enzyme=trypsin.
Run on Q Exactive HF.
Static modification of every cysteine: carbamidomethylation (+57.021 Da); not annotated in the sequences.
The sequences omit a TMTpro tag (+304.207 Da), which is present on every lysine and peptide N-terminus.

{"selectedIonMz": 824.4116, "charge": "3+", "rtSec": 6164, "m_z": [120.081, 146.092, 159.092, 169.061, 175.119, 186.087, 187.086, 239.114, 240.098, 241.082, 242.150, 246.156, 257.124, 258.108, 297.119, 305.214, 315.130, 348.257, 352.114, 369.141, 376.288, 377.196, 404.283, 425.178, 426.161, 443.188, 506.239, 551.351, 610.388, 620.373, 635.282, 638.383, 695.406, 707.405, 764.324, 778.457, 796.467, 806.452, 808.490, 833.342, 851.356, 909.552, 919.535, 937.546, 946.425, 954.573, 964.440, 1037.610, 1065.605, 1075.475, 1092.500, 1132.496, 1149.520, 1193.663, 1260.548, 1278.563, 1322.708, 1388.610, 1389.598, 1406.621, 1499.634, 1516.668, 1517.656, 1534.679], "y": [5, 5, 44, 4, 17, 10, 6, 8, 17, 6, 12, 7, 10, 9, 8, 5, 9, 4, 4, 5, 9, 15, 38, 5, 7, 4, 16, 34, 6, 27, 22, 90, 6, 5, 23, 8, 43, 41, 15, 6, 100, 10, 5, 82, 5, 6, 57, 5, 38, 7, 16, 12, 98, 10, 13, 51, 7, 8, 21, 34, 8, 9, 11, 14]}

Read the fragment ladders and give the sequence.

Given a precursor m/z of 824.4116 and a charge of 3+, the neutral mass equals 2470.213 Da.

Beginning at water plus a proton (19.018), read the y ions from the C-terminus:
y1 175.119: +156.101 = R
y2 246.156: +71.037 = A
y3 377.196: +131.040 = M
y4 506.239: +129.043 = E
y5 635.282: +129.043 = E
y6 764.324: +129.042 = E
y7 851.356: +87.032 = S
y8 964.440: +113.084 = L/I
y9 1092.500: +128.060 = Q
y10 1149.520: +57.020 = G
y11 1278.563: +129.043 = E
y12 1406.621: +128.058 = Q
y13 1534.679: +128.058 = Q
From: last y ion; to: whole peptide (MH+); difference: 936.54 = unidentified residues

The b series is read from the N-terminus and starts from a proton (1.007):
b1 404.283: +403.276 = V with the terminal +304.21
b2 551.351: +147.068 = F
b3 638.383: +87.032 = S
b5 937.546: +299.163 = a gap (could be L/I + W, in either order)
b6 1065.605: +128.059 = Q
b7 1193.663: +128.058 = Q
b8 1322.708: +129.045 = E

Together the steps give VFS[299.163]QQEGQLSEEEMAR, with each open stretch written as its mass. Leu and Ile weigh the same, so both are written L.

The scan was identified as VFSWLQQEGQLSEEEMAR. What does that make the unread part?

WL accounts for the 299.163 gap (calc. 299.163).
The peptide's calculated mass is 2470.212 Da.

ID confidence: very strong, 99%
Annotation: [(120.081, "immonium F"), (159.092, "immonium W"), (175.119, "y1+"), (186.087, "int(GQ)"), (240.098, "int(QE-H2O)"), (242.150, "int(LQ)"), (246.156, "y2+"), (257.124, "int(QQ)"), (258.108, "int(QE)"), (297.119, "int(QEG-H2O)"), (305.214, "intact tag"), (315.130, "int(QEG)"), (376.288, "a1+"), (377.196, "y3+"), (404.283, "b1+"), (443.188, "int(QQEG)"), (506.239, "y4+"), (551.351, "b2+"), (610.388, "a3+"), (620.373, "b3-H2O+"), (635.282, "y5+"), (638.383, "b3+"), (764.324, "y6+"), (806.452, "b4-H2O+"), (833.342, "y7-H2O+"), (851.356, "y7+"), (909.552, "a5+"), (919.535, "b5-H2O+"), (937.546, "b5+"), (946.425, "y8-H2O+"), (964.440, "y8+"), (1037.610, "a6+"), (1065.605, "b6+"), (1075.475, "y9-NH3+"), (1092.500, "y9+"), (1132.496, "y10-NH3+"), (1149.520, "y10+"), (1193.663, "b7+"), (1260.548, "y11-H2O+"), (1278.563, "y11+"), (1322.708, "b8+"), (1388.610, "y12-H2O+"), (1389.598, "y12-NH3+"), (1406.621, "y12+"), (1516.668, "y13-H2O+"), (1517.656, "y13-NH3+"), (1534.679, "y13+")]